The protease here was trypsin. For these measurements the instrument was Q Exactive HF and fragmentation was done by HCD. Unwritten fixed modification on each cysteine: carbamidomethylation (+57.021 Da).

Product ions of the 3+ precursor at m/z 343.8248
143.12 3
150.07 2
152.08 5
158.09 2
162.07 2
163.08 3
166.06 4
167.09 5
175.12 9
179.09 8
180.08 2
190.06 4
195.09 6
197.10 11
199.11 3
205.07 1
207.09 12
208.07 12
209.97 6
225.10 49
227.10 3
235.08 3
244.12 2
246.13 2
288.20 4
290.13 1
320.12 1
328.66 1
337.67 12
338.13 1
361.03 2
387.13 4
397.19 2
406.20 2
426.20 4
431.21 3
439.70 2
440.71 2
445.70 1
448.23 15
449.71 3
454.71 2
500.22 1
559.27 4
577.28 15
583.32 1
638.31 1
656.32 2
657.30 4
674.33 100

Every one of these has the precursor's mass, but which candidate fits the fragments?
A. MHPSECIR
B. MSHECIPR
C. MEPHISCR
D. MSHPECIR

Choice D (MSHPECIR). Totals of matched b and y ions: 6 for A, 5 for B, 2 for C and 9 for D.

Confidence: firm
Matched peaks:
m/z 175.12: y1
m/z 288.20: y2
m/z 448.23: y3
m/z 577.28: y4
m/z 674.33: y5
m/z 337.67: y5^2+
m/z 406.20: y6^2+
m/z 449.71: y7^2+
m/z 227.10: b4^2+
m/z 158.09: y1-NH3
m/z 431.21: y3-NH3
m/z 559.27: y4-H2O
m/z 656.32: y5-H2O
m/z 657.30: y5-NH3
m/z 328.66: y5-H2O^2+
m/z 397.19: y6-H2O^2+
m/z 440.71: y7-H2O^2+
m/z 338.13: b3-H2O
m/z 197.10: SH-CO internal
m/z 207.09: SH-H2O internal
m/z 225.10: SH internal
m/z 387.13: PEC internal
m/z 500.22: PECI internal